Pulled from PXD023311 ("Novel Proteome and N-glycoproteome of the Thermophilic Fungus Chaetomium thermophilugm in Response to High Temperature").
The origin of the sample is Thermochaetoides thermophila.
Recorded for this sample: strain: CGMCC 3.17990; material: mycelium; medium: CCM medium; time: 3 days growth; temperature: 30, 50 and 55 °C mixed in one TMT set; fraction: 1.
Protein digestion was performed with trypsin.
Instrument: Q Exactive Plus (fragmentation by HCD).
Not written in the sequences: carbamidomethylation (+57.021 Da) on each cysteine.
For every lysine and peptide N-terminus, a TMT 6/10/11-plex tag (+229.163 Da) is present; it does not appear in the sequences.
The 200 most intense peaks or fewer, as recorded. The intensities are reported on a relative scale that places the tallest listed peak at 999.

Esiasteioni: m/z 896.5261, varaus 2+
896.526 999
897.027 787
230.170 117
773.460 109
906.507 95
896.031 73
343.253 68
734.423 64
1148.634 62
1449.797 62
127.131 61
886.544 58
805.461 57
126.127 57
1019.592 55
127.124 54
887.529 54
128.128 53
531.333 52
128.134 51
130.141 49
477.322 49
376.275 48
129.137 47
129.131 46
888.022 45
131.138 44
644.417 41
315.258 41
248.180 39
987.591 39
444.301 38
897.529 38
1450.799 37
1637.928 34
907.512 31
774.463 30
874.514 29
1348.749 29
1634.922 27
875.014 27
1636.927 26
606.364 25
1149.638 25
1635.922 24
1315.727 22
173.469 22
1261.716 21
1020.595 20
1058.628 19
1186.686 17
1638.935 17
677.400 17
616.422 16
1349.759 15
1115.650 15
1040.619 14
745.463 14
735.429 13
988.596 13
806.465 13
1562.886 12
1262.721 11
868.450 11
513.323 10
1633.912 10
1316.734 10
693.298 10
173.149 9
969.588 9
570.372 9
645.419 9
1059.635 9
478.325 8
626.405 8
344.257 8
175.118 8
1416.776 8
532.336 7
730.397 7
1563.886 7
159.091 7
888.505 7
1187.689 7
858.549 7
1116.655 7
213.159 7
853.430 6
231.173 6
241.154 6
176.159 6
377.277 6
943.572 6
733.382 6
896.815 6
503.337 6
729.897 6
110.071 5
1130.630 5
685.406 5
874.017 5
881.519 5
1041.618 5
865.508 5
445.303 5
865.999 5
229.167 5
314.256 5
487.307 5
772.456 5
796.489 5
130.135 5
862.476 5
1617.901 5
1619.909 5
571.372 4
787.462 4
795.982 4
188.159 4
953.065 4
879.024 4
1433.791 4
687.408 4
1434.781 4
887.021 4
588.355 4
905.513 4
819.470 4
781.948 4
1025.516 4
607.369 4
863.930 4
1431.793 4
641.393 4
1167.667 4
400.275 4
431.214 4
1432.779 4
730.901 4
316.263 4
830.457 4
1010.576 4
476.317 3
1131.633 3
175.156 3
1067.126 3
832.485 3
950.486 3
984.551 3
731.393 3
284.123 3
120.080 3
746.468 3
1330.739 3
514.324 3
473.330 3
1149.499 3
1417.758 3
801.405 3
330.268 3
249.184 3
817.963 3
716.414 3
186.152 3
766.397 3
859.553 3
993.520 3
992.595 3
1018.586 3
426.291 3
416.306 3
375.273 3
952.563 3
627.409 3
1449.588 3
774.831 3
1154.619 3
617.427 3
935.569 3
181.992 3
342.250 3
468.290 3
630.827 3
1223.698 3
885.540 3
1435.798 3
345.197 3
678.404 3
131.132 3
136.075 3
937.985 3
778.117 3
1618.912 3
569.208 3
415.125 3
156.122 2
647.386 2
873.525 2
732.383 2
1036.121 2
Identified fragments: y1 at 376.275 | y2 at 477.322 | y3 at 606.364 | y4 at 677.400 | y5 at 734.423 | y6 at 805.461 | y7 at 906.507 | y8 at 1019.592 | y9 at 1148.634 | y10 at 1261.716 | y11 at 1348.749 | y12 at 1449.797 | b1 at 343.253 | b2 at 444.301 | b3 at 531.333 | b4 at 644.417 | b5 at 773.460 | b6 at 886.544 | b7 at 987.591 | b8 at 1058.628 | b9 at 1115.650 | b10 at 1186.686 | b11 at 1315.727 | b12 at 1416.776 | y3-H2O at 588.355 | y5-H2O at 716.414 | y7-H2O at 888.505 | y9-H2O at 1130.630 | y11-H2O at 1330.739 | y12-H2O at 1431.793 | y12-NH3 at 1432.779 | b2-H2O at 426.291 | b3-H2O at 513.323 | b4-H2O at 626.405 | b7-H2O at 969.588 | b8-H2O at 1040.619 | a1 at 315.258 | a2 at 416.306 | a3 at 503.337 | a4 at 616.422 | a5 at 745.463 | a6 at 858.549 | precursor++ at 896.526 | TSIE internal at 431.214 | whole tag at 230.170 | tag reporter at 126.127 | tag reporter at 127.124 | tag reporter at 127.131 | tag reporter at 128.128 | tag reporter at 128.134 | tag reporter at 129.131 | tag reporter at 129.137 | tag reporter at 130.135 | tag reporter at 130.141 | tag reporter at 131.132 | tag reporter at 131.138 | whole tag isotope at 231.173 | a1 isotope at 316.263 | b1 isotope at 344.257 | y1 isotope at 377.277 | b2 isotope at 445.303 | y2 isotope at 478.325 | b3-H2O isotope at 514.324 | b3 isotope at 532.336 | y3 isotope at 607.369 | a4 isotope at 617.427 | b4-H2O isotope at 627.409 | b4 isotope at 645.419 | y4 isotope at 678.404 | y5 isotope at 735.429 | a5 isotope at 746.468 | b5 isotope at 774.463 | y6 isotope at 806.465 | a6 isotope at 859.553 | precursor++ isotope at 897.027 | precursor++ 2nd isotope at 897.529 | y7 isotope at 907.512 | b7 isotope at 988.596 | y8 isotope at 1020.595 | b8-H2O isotope at 1041.618 | b8 isotope at 1059.635 | b9 isotope at 1116.655 | y9-H2O isotope at 1131.633 | y9 isotope at 1149.638 | b10 isotope at 1187.689 | y10 isotope at 1262.721 | b11 isotope at 1316.734 | y11 isotope at 1349.759 | y12-NH3 isotope at 1433.791 | y12 isotope at 1450.799
First choice: ITSIEITAGAETK
Chance of being right: 0.99
Runners-up: -
Modified residues: only the fixed ones
Elemental formula: C73[13C]8H140N16[15N]2O26
Matched intensity: 83%
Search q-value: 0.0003
Source protein: RNA recognition motif-containing protein (CTHT_0044440, G0S940)
Species: Chaetomium thermophilum
Precursor neutral mass: 1791.038 Da
Order taken from the database: none